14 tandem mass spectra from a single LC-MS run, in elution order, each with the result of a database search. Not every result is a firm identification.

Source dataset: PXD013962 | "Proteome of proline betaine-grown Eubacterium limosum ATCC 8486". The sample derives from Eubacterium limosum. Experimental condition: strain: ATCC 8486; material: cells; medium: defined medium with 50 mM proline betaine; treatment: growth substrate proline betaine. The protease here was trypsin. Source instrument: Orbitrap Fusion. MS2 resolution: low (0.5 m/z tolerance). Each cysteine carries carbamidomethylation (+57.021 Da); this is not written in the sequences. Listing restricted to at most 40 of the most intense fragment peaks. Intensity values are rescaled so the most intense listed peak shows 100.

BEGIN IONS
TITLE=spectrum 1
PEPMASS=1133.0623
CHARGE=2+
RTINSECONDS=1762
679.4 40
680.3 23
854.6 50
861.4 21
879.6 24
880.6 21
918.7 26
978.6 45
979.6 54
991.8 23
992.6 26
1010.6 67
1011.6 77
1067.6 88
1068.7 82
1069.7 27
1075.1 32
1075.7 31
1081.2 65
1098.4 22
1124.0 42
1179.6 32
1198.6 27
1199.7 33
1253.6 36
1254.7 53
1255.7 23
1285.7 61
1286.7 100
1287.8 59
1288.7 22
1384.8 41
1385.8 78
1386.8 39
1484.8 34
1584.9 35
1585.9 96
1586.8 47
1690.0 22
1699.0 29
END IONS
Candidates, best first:
1. DANGAHITVVSMGPPQADDVLR as its M+2 isotope	fair, 80%
2. DANGAHITVVSMGPPQ[+0.9840]ADDVLR as its M+1 isotope	speculative, 5%
Either deamidation, or the instrument picked a heavier isotope.
Precursor neutral mass: 2264.110 Da (M+2 peak)
Peak annotations for the first candidate:
679.4,b7
680.3,b7+i
861.4,b9-H2O
879.6,b9
978.6,b10
992.6,y9-H2O
1010.6,y9
1067.6,y10
1179.6,b12-NH3
1198.6,y11
1253.6,b13
1285.7,y12
1384.8,y13
1584.9,y15

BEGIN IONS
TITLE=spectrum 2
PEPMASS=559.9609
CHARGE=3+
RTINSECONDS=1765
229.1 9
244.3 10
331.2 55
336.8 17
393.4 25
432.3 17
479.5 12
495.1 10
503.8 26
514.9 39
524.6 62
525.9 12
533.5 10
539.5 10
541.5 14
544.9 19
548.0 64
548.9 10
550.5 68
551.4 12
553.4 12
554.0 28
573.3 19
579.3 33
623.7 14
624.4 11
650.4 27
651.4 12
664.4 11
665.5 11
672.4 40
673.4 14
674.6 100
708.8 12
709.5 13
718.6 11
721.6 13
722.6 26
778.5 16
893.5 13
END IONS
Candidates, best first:
1. TETQIVIN[+0.9840]GAAFTSPK	firm, 98%
Modified residues: deamidation on N8
Error: -0.7 ppm
Matched intensity: 58%
Bonds covered: 10 of 15
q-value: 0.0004
Precursor neutral mass: 1676.861 Da
Peak annotations:
244.3,y2
331.2,y3
432.3,y4
479.5,b9²⁺
503.8,y10²⁺
514.9,b10²⁺
541.5,b11-H2O²⁺
550.5,b11²⁺
553.4,y11²⁺
573.3,b5
579.3,y5
650.4,y6
651.4,y6+i
672.4,b6
673.4,b6+i
674.6,b13²⁺
721.6,y7
778.5,y8
893.5,y9

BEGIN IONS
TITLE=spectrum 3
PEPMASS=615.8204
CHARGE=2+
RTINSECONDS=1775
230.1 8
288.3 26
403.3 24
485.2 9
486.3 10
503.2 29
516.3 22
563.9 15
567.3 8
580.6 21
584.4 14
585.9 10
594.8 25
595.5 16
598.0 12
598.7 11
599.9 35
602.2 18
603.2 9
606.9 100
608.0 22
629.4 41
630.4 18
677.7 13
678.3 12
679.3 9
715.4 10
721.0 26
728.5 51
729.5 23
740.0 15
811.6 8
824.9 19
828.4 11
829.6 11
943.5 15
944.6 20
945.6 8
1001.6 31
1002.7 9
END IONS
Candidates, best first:
1. NDGN[+0.9840]TVLLDIR	good, 95%
Modified residues: deamidation on N4
Error: +0.9 ppm
Matched intensity: 64%
Bonds covered: 8 of 10
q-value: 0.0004
Precursor neutral mass: 1229.626 Da
Peak annotations:
230.1,b2
288.3,y2
403.3,y3
485.2,b5-H2O
486.3,b5-NH3
503.2,b5
516.3,y4
602.2,b6
603.2,b6+i
606.9,precursor-H2O²⁺
629.4,y5
630.4,y5+i
715.4,b7
728.5,y6
729.5,y6+i
811.6,y7-H2O
828.4,b8
829.6,y7
943.5,b9
944.6,y8
945.6,y8+i
1001.6,y9
1002.7,y9+i

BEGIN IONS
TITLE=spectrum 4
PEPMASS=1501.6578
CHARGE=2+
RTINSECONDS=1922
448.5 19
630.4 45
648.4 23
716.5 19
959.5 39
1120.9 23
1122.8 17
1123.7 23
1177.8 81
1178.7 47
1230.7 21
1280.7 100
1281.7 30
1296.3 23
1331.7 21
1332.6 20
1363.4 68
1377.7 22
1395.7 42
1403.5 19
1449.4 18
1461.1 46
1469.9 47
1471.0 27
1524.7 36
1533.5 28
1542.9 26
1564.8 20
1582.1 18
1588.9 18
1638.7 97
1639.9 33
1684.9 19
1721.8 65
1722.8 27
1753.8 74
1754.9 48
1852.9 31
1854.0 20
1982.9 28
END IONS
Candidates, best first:
1. FEGNSIPVSAFVDNEDGTYM[+15.9949]AGSSAYEK as its M+1 isotope	good, 90%
Modified residues: oxidation on M20
Matched intensity: 66%
Bonds covered: 9 of 27
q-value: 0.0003
Precursor neutral mass: 3001.301 Da (M+1 peak)
Peak annotations:
630.4,b6-H2O
648.4,b6
959.5,y9
1177.8,y22²⁺
1230.7,b12-H2O
1280.7,y12
1281.7,y12+i
1363.4,y26²⁺
1377.7,y13-H2O
1395.7,y13
1524.7,y14
1588.9,b15-H2O
1638.7,y15
1639.9,y15+i
1721.8,b16
1722.8,b16+i
1753.8,y16
1754.9,y16+i
1852.9,y17
1854.0,y17+i
1982.9,y18-NH3

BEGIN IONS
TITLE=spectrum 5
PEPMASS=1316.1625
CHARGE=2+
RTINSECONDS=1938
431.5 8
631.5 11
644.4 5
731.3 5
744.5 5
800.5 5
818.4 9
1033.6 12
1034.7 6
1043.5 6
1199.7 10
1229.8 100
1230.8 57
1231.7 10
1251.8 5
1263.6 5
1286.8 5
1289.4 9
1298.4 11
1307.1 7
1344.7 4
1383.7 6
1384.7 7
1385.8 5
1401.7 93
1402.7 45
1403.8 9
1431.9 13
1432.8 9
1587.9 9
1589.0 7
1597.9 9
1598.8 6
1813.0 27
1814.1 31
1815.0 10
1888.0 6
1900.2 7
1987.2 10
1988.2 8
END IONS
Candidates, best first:
1. KNSGGAESSPGAGVSDPVSAMITVGLGGK as its M+1 isotope	good, 90%
Modified residues: none
Matched intensity: 89%
Bonds covered: 12 of 28
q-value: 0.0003
Precursor neutral mass: 2630.310 Da (M+1 peak)
Peak annotations:
431.5,y5
631.5,y7
644.4,b7
731.3,b8
744.5,y8
800.5,b9-H2O
818.4,b9
1033.6,y11
1034.7,y11+i
1043.5,b12
1199.7,b14
1229.8,y13
1230.8,y13+i
1251.8,y28²⁺
1286.8,b15
1344.7,y14
1383.7,b16-H2O
1384.7,b16-NH3
1385.8,b16-NH3+i
1401.7,b16
1402.7,b16+i
1431.9,y15
1432.8,y15+i
1587.9,y17
1589.0,y17+i
1597.9,b18
1598.8,b18+i
1813.0,y20
1814.1,y20+i
1900.2,y21
1987.2,y22
1988.2,y22+i

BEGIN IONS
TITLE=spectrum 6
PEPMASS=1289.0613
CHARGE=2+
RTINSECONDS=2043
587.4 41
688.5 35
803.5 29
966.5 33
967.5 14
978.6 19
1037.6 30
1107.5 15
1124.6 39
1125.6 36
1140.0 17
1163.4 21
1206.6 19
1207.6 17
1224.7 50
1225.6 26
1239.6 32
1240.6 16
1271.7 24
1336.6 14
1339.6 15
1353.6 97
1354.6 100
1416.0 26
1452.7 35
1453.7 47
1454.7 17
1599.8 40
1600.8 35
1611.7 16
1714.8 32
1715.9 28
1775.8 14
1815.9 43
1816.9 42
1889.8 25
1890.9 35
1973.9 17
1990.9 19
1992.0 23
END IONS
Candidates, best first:
1. LMDTSDVTDFVNN[+0.9840]SAYDTPDLDK	good, 85%
2. LMDTSDVTDFVN[+0.9840]NSAYDTPDLDK	speculative, 15%
Localization is not certain.
Modified residues: deamidation on N13
Error: -1.2 ppm
Matched intensity: 88%
Bonds covered: 12 of 22
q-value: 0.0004
Precursor neutral mass: 2576.108 Da
Peak annotations for the first candidate:
587.4,y5
688.5,y6
803.5,y7
966.5,y8
967.5,y8+i
978.6,b9
1037.6,y9
1107.5,b10-H2O or y10-NH3
1124.6,y10
1206.6,b11-H2O
1207.6,b11-H2O+i
1224.7,b11
1225.6,b11+i
1239.6,y11
1240.6,y11+i
1336.6,y12-NH3
1353.6,y12
1354.6,y12+i
1452.7,y13
1453.7,b13
1454.7,b13+i
1599.8,y14
1600.8,y14+i
1611.7,b15
1714.8,y15
1715.9,y15+i
1815.9,y16
1816.9,y16+i
1889.8,b17
1890.9,b17+i
1973.9,b18-NH3
1990.9,b18
1992.0,b18+i

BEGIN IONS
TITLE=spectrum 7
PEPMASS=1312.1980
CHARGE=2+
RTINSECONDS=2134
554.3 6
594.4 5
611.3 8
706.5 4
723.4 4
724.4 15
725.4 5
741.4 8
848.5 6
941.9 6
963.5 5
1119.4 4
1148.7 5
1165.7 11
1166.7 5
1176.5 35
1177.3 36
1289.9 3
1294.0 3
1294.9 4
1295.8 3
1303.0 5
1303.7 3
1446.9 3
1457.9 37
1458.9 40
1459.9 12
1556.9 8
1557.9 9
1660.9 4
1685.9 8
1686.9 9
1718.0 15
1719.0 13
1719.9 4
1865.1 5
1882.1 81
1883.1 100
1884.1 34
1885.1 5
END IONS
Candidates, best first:
1. QSAVNAGIPVEVPALTLNNLCGSGLK as its M+1 isotope	good, 85%
2. QSAVNAGIPVEVPALTLN[+0.9840]NLCGSGLK	speculative, 5%
Either deamidation, or the instrument picked a heavier isotope.
Modified residues: only the fixed ones
Matched intensity: 66%
Bonds covered: 9 of 25
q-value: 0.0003
Precursor neutral mass: 2622.381 Da (M+1 peak)
Peak annotations for the first candidate:
554.3,b6-NH3
611.3,b7-NH3
723.4,b8-H2O
724.4,b8-NH3
725.4,b8-NH3+i
741.4,b8
848.5,y8
1119.4,y22²⁺
1148.7,b12-NH3
1165.7,b12
1166.7,b12+i
1289.9,y12
1446.9,b15
1457.9,y14
1458.9,y14+i
1556.9,y15
1557.9,y15+i
1660.9,b17
1685.9,y16
1686.9,y16+i
1865.1,y18-NH3
1882.1,y18
1883.1,y18+i

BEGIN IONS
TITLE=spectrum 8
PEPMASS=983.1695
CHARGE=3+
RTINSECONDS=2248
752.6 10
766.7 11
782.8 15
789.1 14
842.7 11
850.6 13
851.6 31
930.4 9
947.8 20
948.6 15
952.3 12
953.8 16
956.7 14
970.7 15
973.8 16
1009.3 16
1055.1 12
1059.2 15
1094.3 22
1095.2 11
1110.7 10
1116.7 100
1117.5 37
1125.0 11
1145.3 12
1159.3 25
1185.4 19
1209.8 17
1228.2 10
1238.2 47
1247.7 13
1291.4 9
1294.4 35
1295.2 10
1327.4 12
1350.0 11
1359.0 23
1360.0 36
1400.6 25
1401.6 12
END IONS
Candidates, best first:
1. TKELGTEAVIN[+0.9840]STIGALMDDHGDLVAFK as its M+1 isotope	tentative, 55%
2. TKELGTEAVINSTIGALMDDHGDLVAFK as its M+2 isotope	speculative, 30%
Either deamidation, or the instrument picked a heavier isotope.
Precursor neutral mass: 2946.487 Da (M+1 peak)
Peak annotations for the first candidate:
752.6,b22³⁺
850.6,b17²⁺
973.8,b19²⁺
1059.2,y20²⁺
1116.7,y10
1117.5,y10+i
1159.3,y22²⁺
1209.8,y23²⁺
1238.2,y24²⁺
1247.7,y11
1294.4,y25²⁺
1327.4,b26²⁺
1359.0,y26²⁺
1400.6,b27²⁺

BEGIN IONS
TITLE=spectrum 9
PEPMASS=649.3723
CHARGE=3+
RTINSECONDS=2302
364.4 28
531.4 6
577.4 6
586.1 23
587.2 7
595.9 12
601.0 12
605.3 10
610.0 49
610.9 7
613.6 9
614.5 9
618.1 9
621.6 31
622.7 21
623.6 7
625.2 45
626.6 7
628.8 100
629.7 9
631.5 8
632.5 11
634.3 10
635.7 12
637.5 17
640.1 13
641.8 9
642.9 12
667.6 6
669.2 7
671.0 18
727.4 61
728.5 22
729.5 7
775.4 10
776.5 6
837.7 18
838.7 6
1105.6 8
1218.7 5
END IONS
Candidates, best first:
1. GTIFSVAVSENIPVLTGLK as its M+1 isotope	good, 90%
Modified residues: none
Matched intensity: 44%
Bonds covered: 7 of 18
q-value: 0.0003
Precursor neutral mass: 1945.095 Da (M+1 peak)
Peak annotations:
364.4,y7²⁺
531.4,y5
586.1,y11²⁺
601.0,b12-H2O²⁺
605.3,b6
610.0,b12²⁺
626.6,y12-H2O²⁺
635.7,y12²⁺
671.0,y13²⁺
727.4,y7
728.5,y7+i
775.4,b8
776.5,b8+i
837.7,y16²⁺
1105.6,b11
1218.7,b12

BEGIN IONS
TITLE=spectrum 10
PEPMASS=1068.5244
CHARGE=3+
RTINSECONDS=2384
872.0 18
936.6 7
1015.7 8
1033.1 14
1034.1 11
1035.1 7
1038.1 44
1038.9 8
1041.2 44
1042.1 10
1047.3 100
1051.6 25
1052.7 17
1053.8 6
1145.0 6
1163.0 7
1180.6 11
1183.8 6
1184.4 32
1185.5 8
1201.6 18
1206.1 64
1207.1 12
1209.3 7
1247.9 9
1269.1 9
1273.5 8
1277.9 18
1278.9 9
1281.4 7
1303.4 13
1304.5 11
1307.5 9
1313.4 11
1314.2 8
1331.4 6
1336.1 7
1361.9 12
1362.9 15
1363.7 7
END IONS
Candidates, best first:
1. ETYALAHELAEMALM[+15.9949]EFGKPFGTQNFLK as its M+1 isotope	speculative, 30%
2. ETYALAHELAEM[+15.9949]ALMEFGKPFGTQNFLK as its M+1 isotope	speculative, 25%
Localization is not certain.
Precursor neutral mass: 3202.551 Da (M+1 peak)
Peak annotations for the first candidate:
936.6,y8-H2O
1051.6,y9
1209.3,y21²⁺
1277.9,y22²⁺ or b23²⁺
1313.4,y23²⁺

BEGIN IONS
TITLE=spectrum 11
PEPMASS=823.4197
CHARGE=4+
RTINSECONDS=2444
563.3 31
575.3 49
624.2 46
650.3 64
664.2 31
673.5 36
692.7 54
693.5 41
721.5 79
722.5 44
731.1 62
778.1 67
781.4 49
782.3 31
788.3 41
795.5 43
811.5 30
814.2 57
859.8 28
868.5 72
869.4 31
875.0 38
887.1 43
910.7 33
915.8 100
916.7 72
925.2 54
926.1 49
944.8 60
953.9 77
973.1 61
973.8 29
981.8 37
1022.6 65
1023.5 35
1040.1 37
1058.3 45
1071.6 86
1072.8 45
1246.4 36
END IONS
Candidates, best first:
1. KIETLPIPVIAAVN[+0.9840]GFALGGGCELSMSCDIR as its M+1 isotope	good, 90%
Modified residues: deamidation on N14
Matched intensity: 47%
Bonds covered: 11 of 30
Precursor neutral mass: 3289.650 Da (M+1 peak)
Peak annotations:
563.3,y4
624.2,b12²⁺
650.3,y5
673.5,b13²⁺
731.1,b14²⁺
781.4,y6
782.3,y6+i
795.5,b7
859.8,b17-H2O²⁺
868.5,y7 or b17²⁺
887.1,y16²⁺
915.8,y17²⁺
925.2,b18²⁺
953.9,b19²⁺
973.1,y18²⁺
973.8,b9-H2O or b20-NH3²⁺
1022.6,y19²⁺
1058.3,y20²⁺

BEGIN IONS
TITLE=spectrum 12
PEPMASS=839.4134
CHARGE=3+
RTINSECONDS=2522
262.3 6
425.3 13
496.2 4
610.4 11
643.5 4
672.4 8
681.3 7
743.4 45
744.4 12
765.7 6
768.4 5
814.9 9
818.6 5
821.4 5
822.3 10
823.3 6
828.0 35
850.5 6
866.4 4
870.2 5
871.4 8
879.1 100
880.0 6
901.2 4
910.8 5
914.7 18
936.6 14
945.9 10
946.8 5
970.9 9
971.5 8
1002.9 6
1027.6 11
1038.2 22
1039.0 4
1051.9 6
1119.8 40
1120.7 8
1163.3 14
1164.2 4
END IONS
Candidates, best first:
1. SAESALLAGAETLM[+15.9949]ALDSSANAYSR as its M+1 isotope	good, 90%
Modified residues: oxidation on M14
Matched intensity: 22%
Bonds covered: 8 of 24
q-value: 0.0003
Precursor neutral mass: 2515.218 Da (M+1 peak)
Peak annotations:
262.3,y2
425.3,y3
496.2,y4
610.4,y5
672.4,b7
743.4,b8
744.4,b8+i
768.4,y7
871.4,b10

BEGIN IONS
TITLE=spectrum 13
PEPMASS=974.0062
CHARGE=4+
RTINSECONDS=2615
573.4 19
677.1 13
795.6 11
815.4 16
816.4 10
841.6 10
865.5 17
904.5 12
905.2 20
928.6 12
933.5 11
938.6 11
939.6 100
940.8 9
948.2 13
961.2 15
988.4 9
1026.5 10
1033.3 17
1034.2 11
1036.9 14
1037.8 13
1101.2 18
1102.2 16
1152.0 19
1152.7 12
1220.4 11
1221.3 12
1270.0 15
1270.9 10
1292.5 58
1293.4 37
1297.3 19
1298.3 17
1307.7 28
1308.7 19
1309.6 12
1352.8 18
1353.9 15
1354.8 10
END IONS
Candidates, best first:
1. IIAAGACAIDM[+15.9949]GFPAITETYINEVPTLLLNQPDLTK as its M+3 isotope	good, 85%
Modified residues: oxidation on M11
Matched intensity: 47%
Bonds covered: 11 of 35
Precursor neutral mass: 3891.996 Da (M+3 peak)
Peak annotations:
573.4,y5
677.1,y12²⁺
815.4,y7
816.4,y7+i
841.6,b9
904.5,y16²⁺
928.6,y8
938.6,b10-H2O
1033.3,b20-H2O²⁺
1036.9,y18²⁺
1101.2,y19²⁺
1152.0,y20²⁺
1220.4,b23²⁺
1270.0,b24²⁺
1292.5,y23²⁺
1307.7,b13
1308.7,b13+i
1352.8,y12
1353.9,y12+i

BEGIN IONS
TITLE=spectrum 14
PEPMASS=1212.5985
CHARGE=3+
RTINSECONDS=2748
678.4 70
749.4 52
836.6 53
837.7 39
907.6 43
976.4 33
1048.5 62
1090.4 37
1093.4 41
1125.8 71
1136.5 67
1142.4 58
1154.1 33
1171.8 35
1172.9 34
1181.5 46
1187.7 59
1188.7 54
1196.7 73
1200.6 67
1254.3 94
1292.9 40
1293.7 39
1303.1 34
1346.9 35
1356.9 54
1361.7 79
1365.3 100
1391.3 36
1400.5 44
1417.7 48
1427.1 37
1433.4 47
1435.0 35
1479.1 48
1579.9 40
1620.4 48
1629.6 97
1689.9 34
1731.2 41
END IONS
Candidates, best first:
1. GQAHIQSSFNN[+0.9840]TIVTITDTAGNALSWASAGELGFR	speculative, 20%
2. GQAHIQSSFN[+0.9840]NTIVTITDTAGNALSWASAGELGFR	speculative, 20%
3. GQ[+0.9840]AHIQSSFNNTIVTITDTAGNALSWASAGELGFR	speculative, 15%
4. GQAHIQSSFNNTIVTITDTAGNALSWASAGELGFR as its M+1 isotope	speculative, 10%
Precursor neutral mass: 3634.774 Da
Peak annotations for the first candidate:
678.4,y6
749.4,y7
836.6,y8
907.6,y9 or b17²⁺
1093.4,y10
1136.5,b22²⁺
1293.7,y12
1365.3,b26²⁺
1629.6,b32²⁺
1731.2,b34²⁺